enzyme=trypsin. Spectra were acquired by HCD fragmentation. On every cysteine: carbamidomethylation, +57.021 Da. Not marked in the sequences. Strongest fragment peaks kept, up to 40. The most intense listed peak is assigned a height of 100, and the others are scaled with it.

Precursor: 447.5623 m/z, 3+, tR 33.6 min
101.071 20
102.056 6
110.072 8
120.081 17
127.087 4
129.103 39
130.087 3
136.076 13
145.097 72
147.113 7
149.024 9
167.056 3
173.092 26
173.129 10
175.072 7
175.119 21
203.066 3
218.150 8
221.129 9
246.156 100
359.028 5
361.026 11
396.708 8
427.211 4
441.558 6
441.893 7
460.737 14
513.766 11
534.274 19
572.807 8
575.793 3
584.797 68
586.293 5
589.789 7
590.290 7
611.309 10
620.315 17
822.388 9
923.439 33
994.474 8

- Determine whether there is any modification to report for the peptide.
  No, nothing to report.

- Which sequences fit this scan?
  TATFQQRFDAR (confidence 99%)

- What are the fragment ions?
  * 101.071 = Imm-Q
* 120.081 = Imm-F
* 145.097 = a2
* 173.092 = b2
* 175.119 = y1
* 246.156 = y2
* 396.708 = y6²⁺
* 441.558 = precursor-H2O³⁺
* 441.893 = precursor-H2O³⁺ 13C
* 460.737 = y7²⁺
* 534.274 = y8²⁺
* 575.793 = y9-H2O²⁺
* 584.797 = y9²⁺
* 611.309 = y10-H2O²⁺
* 620.315 = y10²⁺

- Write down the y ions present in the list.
  y1, y2, y6, y7, y8, y9 and y10.